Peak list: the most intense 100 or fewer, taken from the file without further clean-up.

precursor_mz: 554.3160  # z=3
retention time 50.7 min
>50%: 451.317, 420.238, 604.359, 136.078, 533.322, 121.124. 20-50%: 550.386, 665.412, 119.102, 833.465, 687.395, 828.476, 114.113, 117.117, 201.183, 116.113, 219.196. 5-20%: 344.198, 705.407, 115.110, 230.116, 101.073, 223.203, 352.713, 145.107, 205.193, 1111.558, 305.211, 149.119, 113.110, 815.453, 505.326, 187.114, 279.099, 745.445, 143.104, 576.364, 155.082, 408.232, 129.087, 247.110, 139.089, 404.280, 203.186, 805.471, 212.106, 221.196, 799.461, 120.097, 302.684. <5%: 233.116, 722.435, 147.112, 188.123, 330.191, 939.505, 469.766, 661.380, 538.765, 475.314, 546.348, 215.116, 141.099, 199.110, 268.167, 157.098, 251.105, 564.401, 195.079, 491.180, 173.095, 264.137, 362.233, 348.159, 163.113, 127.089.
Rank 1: [iTRAQ8plex]-DLATQYDVK[iTRAQ8plex] (confidence 99%)
Mods: an iTRAQ 8-plex tag on the N-terminus and an iTRAQ 8-plex tag on K9
Formula: C60[13C]14H121N17[15N]2O23
Calculated mass: 1659.9293 Da
Intensity explained: 60%
From protein: Protein disulfide-isomerase (Lalb_Chr08g0241351, A0A6A5M8V8)
Protein positions: 98-106
Order not shown by the fragments: none
Peak assignments: reporter ion at 113.110, reporter ion at 114.113, reporter ion at 115.110, reporter ion at 116.113, reporter ion at 117.117, reporter ion at 119.102, int YD at 279.099, intact tag at 305.211, b1 at 420.238, y1 at 451.317, y5-H2O(2+) at 469.766, a2 at 505.326, b2 at 533.322, y2 at 550.386, a3 at 576.364, b3 at 604.359, y3 at 665.412, b4-H2O at 687.395, b4 at 705.407, a5 at 805.471, b5-H2O at 815.453, y4 at 828.476, b5 at 833.465, y5-NH3 at 939.505, b7 at 1111.558

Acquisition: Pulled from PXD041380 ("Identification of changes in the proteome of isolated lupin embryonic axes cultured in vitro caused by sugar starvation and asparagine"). The study covers Lupinus albus and Lupinus mutabilis. Recorded for this sample: material: embryonic axes; time: 96 h in vitro culture; medium: Heller medium. The digestion used trypsin. Spectra from Q Exactive.